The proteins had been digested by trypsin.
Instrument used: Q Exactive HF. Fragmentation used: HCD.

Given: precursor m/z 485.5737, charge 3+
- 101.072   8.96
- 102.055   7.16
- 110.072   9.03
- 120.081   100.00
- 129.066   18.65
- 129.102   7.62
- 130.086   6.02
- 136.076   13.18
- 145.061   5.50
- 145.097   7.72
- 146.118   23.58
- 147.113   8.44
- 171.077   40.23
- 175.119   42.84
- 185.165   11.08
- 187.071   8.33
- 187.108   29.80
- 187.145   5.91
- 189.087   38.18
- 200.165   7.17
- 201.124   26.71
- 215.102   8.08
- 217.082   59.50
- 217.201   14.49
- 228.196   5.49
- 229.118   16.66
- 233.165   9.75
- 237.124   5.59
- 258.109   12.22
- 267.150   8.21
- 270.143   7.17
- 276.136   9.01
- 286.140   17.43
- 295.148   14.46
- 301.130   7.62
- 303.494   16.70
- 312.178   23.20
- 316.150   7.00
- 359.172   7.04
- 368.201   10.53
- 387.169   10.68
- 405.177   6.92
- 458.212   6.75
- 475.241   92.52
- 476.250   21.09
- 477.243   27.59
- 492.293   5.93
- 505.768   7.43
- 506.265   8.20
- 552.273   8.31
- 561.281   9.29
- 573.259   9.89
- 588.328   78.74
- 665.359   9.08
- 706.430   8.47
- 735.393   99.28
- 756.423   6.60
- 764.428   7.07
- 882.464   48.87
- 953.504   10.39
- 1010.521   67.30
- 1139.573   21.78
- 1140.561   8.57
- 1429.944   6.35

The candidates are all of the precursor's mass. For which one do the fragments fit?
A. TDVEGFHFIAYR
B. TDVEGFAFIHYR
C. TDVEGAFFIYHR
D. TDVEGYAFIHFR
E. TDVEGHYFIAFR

Answer: C (TDVEGAFFIYHR). Matched b and y ions per candidate: 7 for A, 11 for B, 14 for C, 7 for D and 7 for E.

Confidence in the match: high
Labelled peaks: 101.072 (internal GA-CO); 102.055 (imm(E)); 110.072 (imm(H)); 120.081 (imm(F)); 129.066 (internal GA); 136.076 (imm(Y)); 175.119 (y1); 187.071 (internal EG); 187.108 (internal DV-CO); 189.087 (a2); 201.124 (internal VE-CO); 215.102 (internal DV); 217.082 (b2); 229.118 (internal VE); 258.109 (internal EGA); 276.136 (internal GAF); 286.140 (internal VEG); 295.148 (y2-NH3); 301.130 (internal YH); 312.178 (y2); 316.150 (b3); 368.201 (y5^2); 405.177 (internal EGAF); 458.212 (y3-NH3); 475.241 (y3); 505.768 (y8^2); 506.265 (y8^2 isotope); 561.281 (y9-H2O^2); 573.259 (b6); 588.328 (y4); 735.393 (y5); 882.464 (y6); 953.504 (y7); 1010.521 (y8); 1139.573 (y9)